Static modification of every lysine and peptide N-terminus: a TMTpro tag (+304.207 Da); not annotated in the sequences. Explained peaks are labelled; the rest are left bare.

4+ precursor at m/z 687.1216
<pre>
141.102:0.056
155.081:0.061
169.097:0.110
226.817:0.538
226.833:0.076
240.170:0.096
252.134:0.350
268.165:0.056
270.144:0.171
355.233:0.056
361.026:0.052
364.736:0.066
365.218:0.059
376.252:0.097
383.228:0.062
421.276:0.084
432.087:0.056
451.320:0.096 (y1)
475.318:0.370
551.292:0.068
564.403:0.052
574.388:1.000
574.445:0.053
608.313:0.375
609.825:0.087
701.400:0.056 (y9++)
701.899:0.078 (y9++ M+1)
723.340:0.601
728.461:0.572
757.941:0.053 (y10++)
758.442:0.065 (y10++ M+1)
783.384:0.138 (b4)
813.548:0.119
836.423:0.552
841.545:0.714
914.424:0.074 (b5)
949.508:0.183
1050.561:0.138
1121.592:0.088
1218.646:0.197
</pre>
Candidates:
1. EAYDMFGIIFEGHPNLRK - 90%
Mods: only the fixed ones; Chemical formula: C114[13C]14H195N27[15N]4O33S; Error: -1.2 ppm; Share of listed intensity explained: 7%; Protein match: NADH-quinone oxidoreductase subunit C/D (nuoC, Q6MIR5); Protein's organism: Bdellovibrio bacteriovorus; Precursor neutral mass: 2744.457 Da

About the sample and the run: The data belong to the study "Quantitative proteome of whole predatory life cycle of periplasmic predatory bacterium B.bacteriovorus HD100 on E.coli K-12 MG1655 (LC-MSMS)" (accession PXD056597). The biological source of the sample is Bdellovibrio bacteriovorus HD100. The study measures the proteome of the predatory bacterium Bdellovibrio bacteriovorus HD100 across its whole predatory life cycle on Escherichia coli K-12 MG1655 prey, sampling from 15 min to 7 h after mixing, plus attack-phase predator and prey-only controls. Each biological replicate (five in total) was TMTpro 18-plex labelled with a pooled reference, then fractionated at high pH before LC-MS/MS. The peptides come from proteins digested with trypsin. Spectrometer: Orbitrap Fusion Lumos.